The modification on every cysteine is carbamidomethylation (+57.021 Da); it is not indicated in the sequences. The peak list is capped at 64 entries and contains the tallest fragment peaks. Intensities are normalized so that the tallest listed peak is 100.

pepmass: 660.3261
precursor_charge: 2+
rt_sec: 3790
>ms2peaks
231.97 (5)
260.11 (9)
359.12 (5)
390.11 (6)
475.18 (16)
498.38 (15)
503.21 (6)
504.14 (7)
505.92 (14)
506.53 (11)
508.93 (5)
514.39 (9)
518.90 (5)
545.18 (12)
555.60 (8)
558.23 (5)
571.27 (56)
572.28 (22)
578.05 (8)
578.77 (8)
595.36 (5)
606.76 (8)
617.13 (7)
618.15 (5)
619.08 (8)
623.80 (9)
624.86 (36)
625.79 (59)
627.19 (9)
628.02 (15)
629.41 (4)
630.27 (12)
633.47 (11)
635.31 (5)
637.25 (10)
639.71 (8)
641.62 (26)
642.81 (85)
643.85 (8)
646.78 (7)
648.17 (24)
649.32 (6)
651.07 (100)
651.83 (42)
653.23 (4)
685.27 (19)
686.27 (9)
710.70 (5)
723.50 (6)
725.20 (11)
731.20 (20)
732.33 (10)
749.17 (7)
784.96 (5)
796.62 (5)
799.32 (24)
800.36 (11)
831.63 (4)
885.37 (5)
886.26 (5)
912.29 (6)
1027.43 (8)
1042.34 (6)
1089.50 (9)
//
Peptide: EYDLNNPDVLK
Assignment confidence: 99%
Modified residues: none | Calculated mass: 1318.6405 Da | Explained intensity: 37% | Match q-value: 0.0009 | Observed mass: 1318.638 Da | Order not fixed by the main ion series: E1-Y2, P7-D8, L10-K11
Assigned peaks:
y2 260.11
y3 359.12
y5 571.27
y6 685.27
y7 799.32
y8 912.29
y9 1027.43
y9^2 514.39
b5 635.31
b6 749.17
b3-H2O 390.11
b4-H2O 503.21
b5-H2O 617.13
b6-H2O 731.20
b9-H2O 1042.34
precursor-H2O^2 651.07
y5 M+1 572.28
y6 M+1 686.27
b6-H2O M+1 732.33
y7 M+1 800.36

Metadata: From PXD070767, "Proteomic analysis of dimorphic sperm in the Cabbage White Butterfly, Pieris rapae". The origin of the sample is Pieris rapae rapae. Recorded for this sample: health: wild-caught adult male. The protease here was trypsin. MS2 spectra: CID, acquired on Orbitrap Fusion Lumos. Fragment tolerance: 0.5 m/z.